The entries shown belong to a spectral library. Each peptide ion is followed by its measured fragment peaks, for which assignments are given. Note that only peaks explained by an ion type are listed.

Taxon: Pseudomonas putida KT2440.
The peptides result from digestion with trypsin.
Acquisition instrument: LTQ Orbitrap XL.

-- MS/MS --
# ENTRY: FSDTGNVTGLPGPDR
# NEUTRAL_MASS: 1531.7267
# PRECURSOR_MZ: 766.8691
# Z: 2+
               m/e relative abundance                ion
           120.081               2847         immonium F
           175.119                893                 y1
           207.113                711                 a2
           235.107                219                 b2
           541.271               9999                 y5
           605.222                396              b6-17
           654.354                397                 y6
           711.377               2949                 y7
           721.316                432                 b7
           812.425               6902                 y8
           911.494               1433                 y9
          1025.530               1080                y10
          1082.556               2149                y11
          1183.610                473                y12
          1298.626                205                y13
Estimated probability: 99%